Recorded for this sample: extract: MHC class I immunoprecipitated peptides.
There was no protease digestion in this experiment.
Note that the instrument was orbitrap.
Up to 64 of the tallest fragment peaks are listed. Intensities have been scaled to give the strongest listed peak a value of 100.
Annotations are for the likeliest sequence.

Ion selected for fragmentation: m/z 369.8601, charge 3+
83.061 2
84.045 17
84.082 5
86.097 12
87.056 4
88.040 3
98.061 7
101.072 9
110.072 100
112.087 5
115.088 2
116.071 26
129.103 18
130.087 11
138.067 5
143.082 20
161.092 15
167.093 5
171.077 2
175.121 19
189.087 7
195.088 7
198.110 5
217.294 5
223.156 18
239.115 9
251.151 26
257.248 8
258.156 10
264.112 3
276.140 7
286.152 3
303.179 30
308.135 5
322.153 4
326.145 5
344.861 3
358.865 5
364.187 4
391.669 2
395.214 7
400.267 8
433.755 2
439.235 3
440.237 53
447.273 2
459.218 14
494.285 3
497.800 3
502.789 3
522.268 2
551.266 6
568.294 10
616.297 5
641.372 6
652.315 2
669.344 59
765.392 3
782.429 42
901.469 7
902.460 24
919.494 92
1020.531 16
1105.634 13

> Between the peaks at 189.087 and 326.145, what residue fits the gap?
Observed difference: 137.058. Matching residue: histidine (H). Residue mass: 137.059.

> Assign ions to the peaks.
- 84.045: Q-NH3 immonium
- 86.097: L/I immonium
- 101.072: Q immonium
- 110.072: H immonium
- 112.087: R-NH3 immonium
- 161.092: a2
- 171.077: b2-H2O
- 175.121: y1
- 189.087: b2
- 223.156: internal HL-CO
- 239.115: internal TH
- 251.151: internal HL
- 276.140: y4-NH3++
- 286.152: y2-NH3
- 303.179: y2
- 308.135: b3-H2O
- 326.145: b3
- 364.187: p-NH3+++
- 439.235: b4
- 440.237: y3
- 522.268: b5-H2O
- 551.266: y4-NH3
- 568.294: y4
- 652.315: y5-NH3
- 669.344: y5
- 765.392: y6-NH3
- 782.429: y6
- 901.469: y7-H2O
- 902.460: y7-NH3
- 919.494: y7
- 1020.531: y8

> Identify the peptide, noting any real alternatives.
STHLTQHQR
ID confidence: secure, 99%

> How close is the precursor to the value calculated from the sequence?
The calculated m/z is 369.8600, so the error is +0.3 ppm.

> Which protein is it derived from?
Zinc finger protein 135 (ZNF135, P52742), residues 478 to 486 (other genes whose proteins hold it: 2).

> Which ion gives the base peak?
Ion: H immonium. m/z: 110.072. Corresponds to the immonium ion of histidine.

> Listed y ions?
y1, y2, y3, y4, y5, y6, y7 and y8.